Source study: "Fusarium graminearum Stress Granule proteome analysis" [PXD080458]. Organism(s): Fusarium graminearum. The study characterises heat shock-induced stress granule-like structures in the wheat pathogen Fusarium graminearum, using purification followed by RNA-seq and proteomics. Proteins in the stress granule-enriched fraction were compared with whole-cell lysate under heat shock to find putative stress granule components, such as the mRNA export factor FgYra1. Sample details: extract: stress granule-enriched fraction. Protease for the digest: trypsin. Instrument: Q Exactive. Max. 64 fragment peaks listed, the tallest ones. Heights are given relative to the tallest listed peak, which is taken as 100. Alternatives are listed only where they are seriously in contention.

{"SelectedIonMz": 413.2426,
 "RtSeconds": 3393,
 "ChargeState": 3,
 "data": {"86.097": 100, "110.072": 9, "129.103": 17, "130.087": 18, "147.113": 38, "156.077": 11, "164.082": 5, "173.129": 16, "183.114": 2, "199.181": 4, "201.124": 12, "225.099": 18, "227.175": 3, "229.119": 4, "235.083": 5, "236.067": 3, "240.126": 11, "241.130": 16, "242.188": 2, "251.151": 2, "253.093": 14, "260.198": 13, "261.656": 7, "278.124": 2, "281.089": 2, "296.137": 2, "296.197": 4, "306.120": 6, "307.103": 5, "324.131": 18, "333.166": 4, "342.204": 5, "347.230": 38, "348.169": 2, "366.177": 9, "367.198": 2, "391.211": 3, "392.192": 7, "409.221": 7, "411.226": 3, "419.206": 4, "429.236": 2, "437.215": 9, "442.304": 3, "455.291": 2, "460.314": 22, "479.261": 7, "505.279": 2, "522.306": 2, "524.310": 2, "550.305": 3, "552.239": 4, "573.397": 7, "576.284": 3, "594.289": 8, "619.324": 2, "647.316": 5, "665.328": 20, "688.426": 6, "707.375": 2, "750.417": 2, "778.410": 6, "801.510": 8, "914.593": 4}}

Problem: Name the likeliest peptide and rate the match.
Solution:
1. AN(+0.98)HILDLLSLK [fairly confident, 95%]

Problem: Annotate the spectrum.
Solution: {"86.097": "immonium L/I", "110.072": "immonium H", "129.103": "y1-H2O", "130.087": "y1-NH3", "147.113": "y1", "173.129": "LS-CO internal", "183.114": "LS-H2O internal", "199.181": "IL-CO internal", "201.124": "LS internal", "225.099": "N(+0.98)H-CO internal", "227.175": "IL internal", "229.119": "LD internal", "242.188": "y2-H2O", "251.151": "HI internal", "253.093": "N(+0.98)H internal", "260.198": "y2", "296.137": "a3", "306.120": "b3-H2O", "307.103": "b3-NH3", "324.131": "b3", "333.166": "b6²⁺", "342.204": "ILD internal", "347.230": "y3", "366.177": "N(+0.98)HI internal", "409.221": "a4", "419.206": "b4-H2O", "429.236": "DLLS internal", "437.215": "b4", "442.304": "y4-H2O", "460.314": "y4", "479.261": "N(+0.98)HIL internal", "522.306": "a5", "550.305": "b5", "573.397": "y5", "647.316": "b6-H2O", "665.328": "b6", "688.426": "y6", "750.417": "a7", "778.410": "b7", "801.510": "y7", "914.593": "y8"}

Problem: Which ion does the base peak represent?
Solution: What appears at m/z 86.097 is immonium L/I, namely the immonium ion of leucine or isoleucine.

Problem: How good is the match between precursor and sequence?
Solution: Error -1.5 ppm vs. calculated m/z 413.2432.